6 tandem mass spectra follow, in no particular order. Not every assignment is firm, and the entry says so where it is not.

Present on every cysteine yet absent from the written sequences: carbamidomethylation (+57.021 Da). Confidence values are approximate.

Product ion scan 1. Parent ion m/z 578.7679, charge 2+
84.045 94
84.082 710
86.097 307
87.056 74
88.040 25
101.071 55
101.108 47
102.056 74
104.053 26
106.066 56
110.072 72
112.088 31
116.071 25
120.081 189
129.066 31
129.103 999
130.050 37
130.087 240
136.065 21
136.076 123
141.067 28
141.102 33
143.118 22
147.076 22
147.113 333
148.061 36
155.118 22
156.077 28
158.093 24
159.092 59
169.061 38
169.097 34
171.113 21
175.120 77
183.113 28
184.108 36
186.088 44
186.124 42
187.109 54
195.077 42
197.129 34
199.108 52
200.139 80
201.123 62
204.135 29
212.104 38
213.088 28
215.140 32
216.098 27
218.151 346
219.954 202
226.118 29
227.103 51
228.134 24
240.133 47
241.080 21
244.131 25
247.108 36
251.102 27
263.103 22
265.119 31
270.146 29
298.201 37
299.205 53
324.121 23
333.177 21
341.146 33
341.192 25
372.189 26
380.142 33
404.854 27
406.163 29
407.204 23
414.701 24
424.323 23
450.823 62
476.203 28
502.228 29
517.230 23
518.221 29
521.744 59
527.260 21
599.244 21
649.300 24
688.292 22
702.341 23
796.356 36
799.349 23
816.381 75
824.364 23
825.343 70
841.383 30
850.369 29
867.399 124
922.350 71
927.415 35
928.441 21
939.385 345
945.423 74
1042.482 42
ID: no reliable match
Measured neutral mass: 1155.521 Da

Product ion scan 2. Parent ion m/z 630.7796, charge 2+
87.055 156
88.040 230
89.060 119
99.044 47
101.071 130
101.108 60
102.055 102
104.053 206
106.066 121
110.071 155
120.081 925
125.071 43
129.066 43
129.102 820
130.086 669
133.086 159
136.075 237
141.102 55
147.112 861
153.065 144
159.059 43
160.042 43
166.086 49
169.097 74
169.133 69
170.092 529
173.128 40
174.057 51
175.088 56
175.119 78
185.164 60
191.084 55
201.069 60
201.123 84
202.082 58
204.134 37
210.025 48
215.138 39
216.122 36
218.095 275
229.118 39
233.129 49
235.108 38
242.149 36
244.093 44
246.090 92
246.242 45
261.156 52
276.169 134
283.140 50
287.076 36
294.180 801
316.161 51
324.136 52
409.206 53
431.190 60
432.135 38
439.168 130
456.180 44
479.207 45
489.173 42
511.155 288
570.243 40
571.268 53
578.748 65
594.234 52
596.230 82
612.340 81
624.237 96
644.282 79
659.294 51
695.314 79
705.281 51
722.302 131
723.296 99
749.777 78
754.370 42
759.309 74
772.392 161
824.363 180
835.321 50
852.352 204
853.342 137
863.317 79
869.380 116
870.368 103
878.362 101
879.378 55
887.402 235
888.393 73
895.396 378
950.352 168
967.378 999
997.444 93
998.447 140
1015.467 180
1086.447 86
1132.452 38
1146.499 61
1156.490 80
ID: NMQDLVEDFK with a sodium ion in place of a proton (+21.982 Da) (unlocalised), probability 90%
Protein's organism: Homo sapiens
Measured neutral mass: 1259.545 Da
Interpreted peaks: 967.38 b8, 120.08 imm. F, 147.11 y1, 129.10 y1-H2O, 294.18 y2, 130.09 y1-NH3, 218.10 a2, 887.40 y7, 88.04 imm. D, 104.05 imm. M, 852.35 b7, 1015.47 y8, 950.35 b8-NH3, 87.06 a1, 998.45 y8-NH3, 276.17 y2-H2O, 101.07 imm. Q, 246.09 b2, 201.12 internal-DL-CO, 1146.50 y9, 101.11 imm. K, 409.21 y3, 659.29 y5, 835.32 b7-NH3, 479.21 internal-DLVE[Cation:Na], 244.09 internal-QD, 754.37 y6-H2O, 489.17 b4, 229.12 internal-DL

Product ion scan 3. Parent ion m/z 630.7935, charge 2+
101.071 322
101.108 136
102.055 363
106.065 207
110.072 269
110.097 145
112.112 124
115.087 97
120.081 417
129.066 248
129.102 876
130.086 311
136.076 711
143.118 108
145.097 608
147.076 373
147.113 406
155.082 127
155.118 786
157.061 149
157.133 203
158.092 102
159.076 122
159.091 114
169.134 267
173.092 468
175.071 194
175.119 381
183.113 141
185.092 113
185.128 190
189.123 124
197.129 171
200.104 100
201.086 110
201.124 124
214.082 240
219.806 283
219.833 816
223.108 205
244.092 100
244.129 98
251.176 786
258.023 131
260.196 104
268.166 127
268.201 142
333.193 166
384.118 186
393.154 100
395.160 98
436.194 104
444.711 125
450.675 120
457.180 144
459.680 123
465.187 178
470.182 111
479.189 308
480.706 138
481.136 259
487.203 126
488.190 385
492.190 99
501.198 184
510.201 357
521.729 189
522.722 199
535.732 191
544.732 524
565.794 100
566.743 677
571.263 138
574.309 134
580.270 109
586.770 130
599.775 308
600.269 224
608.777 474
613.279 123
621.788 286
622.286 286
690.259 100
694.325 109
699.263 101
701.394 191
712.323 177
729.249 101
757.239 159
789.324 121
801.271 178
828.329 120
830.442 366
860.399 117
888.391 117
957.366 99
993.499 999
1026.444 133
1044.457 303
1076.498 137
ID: TAAENEFVTLK and a calcium ion in place of two protons (+37.947 Da), position not fixed by the fragments, probability 40%
Measured neutral mass: 1259.572 Da
Interpreted peaks: 129.10 y1-H2O, 145.10 a2, 173.09 b2, 120.08 imm. F, 147.11 y1, 102.06 imm. E, 130.09 y1-NH3, 622.29 parent-H2O²⁺ M+1, 621.79 parent-H2O²⁺, 801.27 b7, 571.26 y10-H2O²⁺, 101.11 imm. K, 155.08 b2-H2O, 580.27 y10²⁺, 260.20 y2, 244.13 b3

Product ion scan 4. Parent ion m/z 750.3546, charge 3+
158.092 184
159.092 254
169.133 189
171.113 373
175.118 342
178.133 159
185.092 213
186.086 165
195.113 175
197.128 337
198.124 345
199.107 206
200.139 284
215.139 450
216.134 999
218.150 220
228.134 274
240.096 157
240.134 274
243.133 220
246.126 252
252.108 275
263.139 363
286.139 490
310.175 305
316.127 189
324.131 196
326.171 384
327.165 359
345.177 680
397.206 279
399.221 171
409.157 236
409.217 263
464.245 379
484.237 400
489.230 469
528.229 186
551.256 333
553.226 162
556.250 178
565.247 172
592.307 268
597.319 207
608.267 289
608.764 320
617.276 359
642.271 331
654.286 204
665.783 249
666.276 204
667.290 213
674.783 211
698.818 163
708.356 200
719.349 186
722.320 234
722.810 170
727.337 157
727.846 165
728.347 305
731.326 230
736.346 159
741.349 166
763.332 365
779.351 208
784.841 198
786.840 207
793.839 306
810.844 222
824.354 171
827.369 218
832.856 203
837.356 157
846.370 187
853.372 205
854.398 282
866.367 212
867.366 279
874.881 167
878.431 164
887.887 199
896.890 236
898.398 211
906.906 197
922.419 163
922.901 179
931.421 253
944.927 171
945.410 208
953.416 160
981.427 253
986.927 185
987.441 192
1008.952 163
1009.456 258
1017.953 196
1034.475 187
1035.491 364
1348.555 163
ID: unassigned
Measured neutral mass: 2248.042 Da

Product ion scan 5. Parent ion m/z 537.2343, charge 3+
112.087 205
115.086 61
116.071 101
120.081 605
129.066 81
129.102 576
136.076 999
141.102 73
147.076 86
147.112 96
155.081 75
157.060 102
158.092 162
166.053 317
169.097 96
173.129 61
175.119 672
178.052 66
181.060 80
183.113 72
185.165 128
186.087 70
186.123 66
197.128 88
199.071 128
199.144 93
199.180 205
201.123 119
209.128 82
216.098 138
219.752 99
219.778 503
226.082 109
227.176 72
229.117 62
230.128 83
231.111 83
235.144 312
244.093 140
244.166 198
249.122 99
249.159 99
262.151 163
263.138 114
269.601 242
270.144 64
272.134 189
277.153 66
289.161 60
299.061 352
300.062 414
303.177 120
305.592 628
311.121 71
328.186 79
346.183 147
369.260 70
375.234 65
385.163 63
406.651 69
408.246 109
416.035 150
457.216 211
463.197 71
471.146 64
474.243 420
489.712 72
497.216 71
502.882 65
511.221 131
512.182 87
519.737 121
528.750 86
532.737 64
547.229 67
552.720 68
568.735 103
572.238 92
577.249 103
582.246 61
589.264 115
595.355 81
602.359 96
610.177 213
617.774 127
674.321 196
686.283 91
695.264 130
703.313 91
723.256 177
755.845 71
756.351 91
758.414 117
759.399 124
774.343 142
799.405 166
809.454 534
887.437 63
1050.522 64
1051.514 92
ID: NENVDIIANDQGNR with a calcium ion in place of two protons (+37.947 Da); the site is not settled, probability 90%
Protein's organism: Plasmodium falciparum
Measured neutral mass: 1608.681 Da
Interpreted peaks: 175.12 y1, 474.24 y4, 610.18 b5, 457.22 y4-NH3, 112.09 imm. R-NH3, 272.13 y2-NH3, 723.26 b6, 158.09 y1-NH3, 346.18 y3, 774.34 y7, 244.09 b2, 216.10 a2, 695.26 a6, 617.77 y11-H2O²⁺, 589.26 y5, 226.08 b2-H2O, 568.74 y10-NH3²⁺, 577.25 y10²⁺, 572.24 y5-NH3, 703.31 y6, 686.28 y6-NH3, 887.44 y8, 289.16 y2

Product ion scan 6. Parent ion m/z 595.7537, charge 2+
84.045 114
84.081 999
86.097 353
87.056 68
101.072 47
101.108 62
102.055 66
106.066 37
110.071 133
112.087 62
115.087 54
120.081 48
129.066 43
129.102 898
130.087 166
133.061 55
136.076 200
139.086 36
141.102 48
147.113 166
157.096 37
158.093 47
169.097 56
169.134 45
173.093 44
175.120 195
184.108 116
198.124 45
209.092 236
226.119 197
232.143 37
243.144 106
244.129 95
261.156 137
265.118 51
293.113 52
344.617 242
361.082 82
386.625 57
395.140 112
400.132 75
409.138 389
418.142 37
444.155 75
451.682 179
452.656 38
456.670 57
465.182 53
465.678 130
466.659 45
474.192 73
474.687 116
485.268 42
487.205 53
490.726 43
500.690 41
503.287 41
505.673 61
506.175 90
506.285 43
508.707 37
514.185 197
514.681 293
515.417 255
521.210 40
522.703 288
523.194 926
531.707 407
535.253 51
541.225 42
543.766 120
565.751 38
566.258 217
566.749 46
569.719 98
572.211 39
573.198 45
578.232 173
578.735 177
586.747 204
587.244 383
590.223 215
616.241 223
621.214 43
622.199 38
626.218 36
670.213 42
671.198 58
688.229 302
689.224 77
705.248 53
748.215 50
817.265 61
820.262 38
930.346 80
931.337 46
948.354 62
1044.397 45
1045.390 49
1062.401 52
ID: NKYEDEINK with a calcium ion in place of two protons (+37.947 Da); the site is not settled, probability 90%
Measured neutral mass: 1189.493 Da
Interpreted peaks: 84.08 imm. K-NH3, 129.10 y1-H2O, 409.14 b6²⁺, 587.24 parent-NH3²⁺, 86.10 imm. L/I, 688.23 b5, 522.70 b8²⁺, 344.62 b5²⁺, 586.75 parent-H2O²⁺, 136.08 imm. Y, 514.19 b8-NH3²⁺, 226.12 b2-NH3, 130.09 y1-NH3, 147.11 y1, 261.16 y2, 465.68 b7²⁺, 474.69 y7²⁺, 84.05 imm. E-H2O, 243.14 b2, 244.13 y2-NH3, 930.35 b7, 400.13 b6-H2O²⁺, 87.06 a1, 102.06 imm. E, 101.11 imm. K, 948.35 y7, 817.27 b6, 671.20 b5-NH3, 456.67 b7-H2O²⁺, 535.25 b4, 931.34 y7-NH3, 1044.40 b8, 670.21 b5-H2O, 485.27 y4-H2O, 503.29 y4

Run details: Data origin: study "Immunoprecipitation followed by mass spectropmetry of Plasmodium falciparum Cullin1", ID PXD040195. This one is from Plasmodium falciparum 3D7. Sample details: material: parasite lysate (asexual erythrocytic stages); genotype: PfCullin-1 GFP knock-in; treatment: GFP-Trap immunoprecipitation; time: asynchronous culture; medium: RPMI 1640-albumax with human erythrocytes; extract: GFP-Trap eluate, in-gel tryptic digest. enzyme=trypsin. Mass spectrometer: Q Exactive HF. Fragmentation method: HCD.